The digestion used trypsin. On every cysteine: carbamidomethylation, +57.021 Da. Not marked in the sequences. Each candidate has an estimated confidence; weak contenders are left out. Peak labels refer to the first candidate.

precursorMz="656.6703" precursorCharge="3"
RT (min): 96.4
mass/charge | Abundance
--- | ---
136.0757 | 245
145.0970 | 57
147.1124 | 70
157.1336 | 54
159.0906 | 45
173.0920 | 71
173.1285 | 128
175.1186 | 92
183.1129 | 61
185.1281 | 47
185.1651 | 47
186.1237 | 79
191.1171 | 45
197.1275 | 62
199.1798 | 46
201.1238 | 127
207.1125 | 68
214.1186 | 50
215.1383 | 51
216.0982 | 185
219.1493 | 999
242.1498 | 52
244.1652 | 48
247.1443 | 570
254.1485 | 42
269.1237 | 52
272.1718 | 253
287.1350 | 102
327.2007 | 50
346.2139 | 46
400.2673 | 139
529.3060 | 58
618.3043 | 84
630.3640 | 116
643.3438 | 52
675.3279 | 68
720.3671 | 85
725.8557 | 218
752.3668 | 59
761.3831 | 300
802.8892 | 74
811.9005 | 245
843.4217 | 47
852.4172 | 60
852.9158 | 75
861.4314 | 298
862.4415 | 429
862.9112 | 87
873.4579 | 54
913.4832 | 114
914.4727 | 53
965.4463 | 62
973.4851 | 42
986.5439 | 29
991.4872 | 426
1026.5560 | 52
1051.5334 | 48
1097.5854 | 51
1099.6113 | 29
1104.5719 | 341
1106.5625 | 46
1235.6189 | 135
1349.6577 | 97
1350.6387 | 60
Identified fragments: y1 at 175.1186, y2 at 272.1718, y3 at 400.2673, y4 at 529.3060, y5 at 630.3640, y6 at 761.3831, y7 at 862.4415, y8 at 991.4872, y9 at 1104.5719, y10 at 1235.6189, y10++ at 618.3043, y11 at 1349.6577, y11++ at 675.3279, y12++ at 725.8557, y14++ at 811.9005, y15++ at 861.4314, b2 at 247.1443, b3 at 346.2139, b10 at 1106.5625, y8-H2O at 973.4851, y13-H2O++ at 752.3668, y14-H2O++ at 802.8892, y15-H2O++ at 852.4172, y15-NH3++ at 852.9158, a2 at 219.1493, TA-CO internal at 145.0970, TA internal at 173.0920, VT-CO internal at 173.1285, VT-H2O internal at 183.1129, VT internal at 201.1238, TN internal at 216.0982, ATN-H2O internal at 269.1237, ATN internal at 287.1350
What it could be: {"FVVTATNMLETMTEKPR": 0.99}
Elemental formula: C85H142N22O27S2
Monoisotopic mass: 1966.9856 Da
Residues whose order the peaks leave open: F1-V2, T4-A5